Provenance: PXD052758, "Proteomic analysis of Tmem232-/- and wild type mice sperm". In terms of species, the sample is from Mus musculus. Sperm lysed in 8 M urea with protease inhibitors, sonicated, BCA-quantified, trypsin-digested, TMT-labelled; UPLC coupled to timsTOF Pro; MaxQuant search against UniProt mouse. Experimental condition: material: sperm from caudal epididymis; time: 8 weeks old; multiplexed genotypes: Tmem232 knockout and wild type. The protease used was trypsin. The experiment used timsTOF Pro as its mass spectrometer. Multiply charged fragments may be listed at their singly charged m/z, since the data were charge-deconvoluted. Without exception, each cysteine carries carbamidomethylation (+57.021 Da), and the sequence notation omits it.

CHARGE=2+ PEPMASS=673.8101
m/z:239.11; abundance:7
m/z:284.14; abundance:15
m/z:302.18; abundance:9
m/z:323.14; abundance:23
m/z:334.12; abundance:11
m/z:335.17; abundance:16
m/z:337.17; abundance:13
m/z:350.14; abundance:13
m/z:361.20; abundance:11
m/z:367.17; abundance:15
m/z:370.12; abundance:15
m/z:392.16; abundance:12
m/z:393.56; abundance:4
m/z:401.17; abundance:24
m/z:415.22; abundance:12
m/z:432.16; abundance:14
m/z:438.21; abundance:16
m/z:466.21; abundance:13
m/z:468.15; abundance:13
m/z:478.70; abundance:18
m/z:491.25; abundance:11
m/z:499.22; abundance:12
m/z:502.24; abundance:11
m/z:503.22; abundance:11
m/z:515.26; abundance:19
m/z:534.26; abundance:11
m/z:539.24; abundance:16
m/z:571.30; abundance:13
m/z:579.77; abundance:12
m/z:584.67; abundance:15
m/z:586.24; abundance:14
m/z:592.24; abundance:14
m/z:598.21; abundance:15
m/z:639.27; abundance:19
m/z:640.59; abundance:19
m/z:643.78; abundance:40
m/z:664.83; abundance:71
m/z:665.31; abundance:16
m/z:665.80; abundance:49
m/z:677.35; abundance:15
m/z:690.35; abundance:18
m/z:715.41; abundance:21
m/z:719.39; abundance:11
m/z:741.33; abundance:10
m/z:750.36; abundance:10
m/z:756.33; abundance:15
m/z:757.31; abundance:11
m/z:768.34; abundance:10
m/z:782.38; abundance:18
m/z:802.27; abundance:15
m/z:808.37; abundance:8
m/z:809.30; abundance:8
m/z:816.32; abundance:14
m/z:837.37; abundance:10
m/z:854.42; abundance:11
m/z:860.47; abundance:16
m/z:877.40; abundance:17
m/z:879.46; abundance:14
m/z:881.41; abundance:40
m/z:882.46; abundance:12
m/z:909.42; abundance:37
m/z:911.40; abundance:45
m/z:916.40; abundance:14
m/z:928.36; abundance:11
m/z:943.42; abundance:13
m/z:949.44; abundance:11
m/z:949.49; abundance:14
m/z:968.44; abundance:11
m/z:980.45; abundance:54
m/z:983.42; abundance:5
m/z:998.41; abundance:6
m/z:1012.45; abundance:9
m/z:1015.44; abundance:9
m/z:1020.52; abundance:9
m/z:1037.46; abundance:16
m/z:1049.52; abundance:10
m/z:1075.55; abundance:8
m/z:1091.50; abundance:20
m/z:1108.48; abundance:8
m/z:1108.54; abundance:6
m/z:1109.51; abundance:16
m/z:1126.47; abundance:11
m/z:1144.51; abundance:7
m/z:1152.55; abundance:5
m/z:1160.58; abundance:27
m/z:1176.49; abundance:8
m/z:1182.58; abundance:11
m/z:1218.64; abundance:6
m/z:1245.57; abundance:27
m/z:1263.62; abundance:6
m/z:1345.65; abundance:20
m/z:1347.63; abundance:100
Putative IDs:
  THQATLDNMMGK | 98%
Modifications: none; Precursor mass error: -4.6 ppm; Bond coverage: 6 of 11; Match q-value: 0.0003; Protein's organism: Mus musculus
Ions assigned: {"b3-NH3": 350.14, "b3": 367.17, "b4": 438.21, "y4": 466.21, "b11-NH3^2": 592.24, "y7": 808.37, "b8": 881.41, "y8": 909.42, "y9": 980.45, "b9": 1012.45, "b10-NH3": 1126.47, "y11": 1245.57}